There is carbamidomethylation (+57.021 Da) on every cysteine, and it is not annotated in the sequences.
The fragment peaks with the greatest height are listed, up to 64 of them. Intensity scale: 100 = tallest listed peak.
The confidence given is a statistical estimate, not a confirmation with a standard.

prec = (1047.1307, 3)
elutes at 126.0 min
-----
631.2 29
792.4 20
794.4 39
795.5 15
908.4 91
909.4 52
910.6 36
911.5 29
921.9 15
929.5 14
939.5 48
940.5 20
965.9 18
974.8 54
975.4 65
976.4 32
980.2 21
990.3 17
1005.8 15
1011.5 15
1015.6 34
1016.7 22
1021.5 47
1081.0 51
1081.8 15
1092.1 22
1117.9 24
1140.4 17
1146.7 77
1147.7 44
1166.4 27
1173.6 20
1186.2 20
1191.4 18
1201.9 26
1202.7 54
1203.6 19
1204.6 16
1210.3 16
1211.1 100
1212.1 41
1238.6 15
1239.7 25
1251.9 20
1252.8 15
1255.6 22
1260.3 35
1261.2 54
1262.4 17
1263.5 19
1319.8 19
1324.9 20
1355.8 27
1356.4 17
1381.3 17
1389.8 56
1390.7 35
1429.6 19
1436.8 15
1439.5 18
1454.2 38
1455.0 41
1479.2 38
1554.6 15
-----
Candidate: MTEEEVEMLVAGHEDSNGCINYEAFVR[Label:13C(6)15N(4)]
Estimated confidence: high, 99%
PTMs: a heavy SILAC label on R27
Formula: C125[13C]6H201N31[15N]4O48S3
Calculated mass: 3138.3608 Da
Error: +3.0 ppm
Bonds covered: 16 of 26
Protein match: Myosin light polypeptide 6 (MYL6, P60660)
Precursor neutral mass: 3138.370 Da
Interpreted peaks: y5+ (631.2); y6+ (794.4); y6+ iso1 (795.5); y7+ (908.4); y7+ iso1 (909.4); y16++ (939.5); y17++ (975.4); b18++ (980.2); y8+ (1021.5); y19++ (1081.0); y20++ (1146.7); b21++ (1173.6); b10+ (1191.4); y21++ (1211.1); y10+ (1238.6); b23++ (1319.8); y24++ (1389.8); y12+ (1439.5); y25++ (1454.2); y13+ (1554.6)

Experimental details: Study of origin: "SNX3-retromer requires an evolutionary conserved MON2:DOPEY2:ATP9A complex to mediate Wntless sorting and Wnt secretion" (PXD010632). The biological source of the sample is Homo sapiens. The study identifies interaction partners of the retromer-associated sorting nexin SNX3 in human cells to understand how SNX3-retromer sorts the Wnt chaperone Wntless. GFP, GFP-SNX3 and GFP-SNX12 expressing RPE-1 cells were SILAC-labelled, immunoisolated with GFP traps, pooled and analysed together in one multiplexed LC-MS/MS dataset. Conditions of this sample: strain: RPE-1; material: cell lysate; extract: GFP nanotrap immunoprecipitation; silac channels: GFP (light), GFP-SNX3 (medium), GFP-SNX12 (heavy). For digestion, trypsin was used. MS/MS on LTQ Orbitrap Velos, fragmentation by CID. MS2 resolution: low (0.5 m/z tolerance).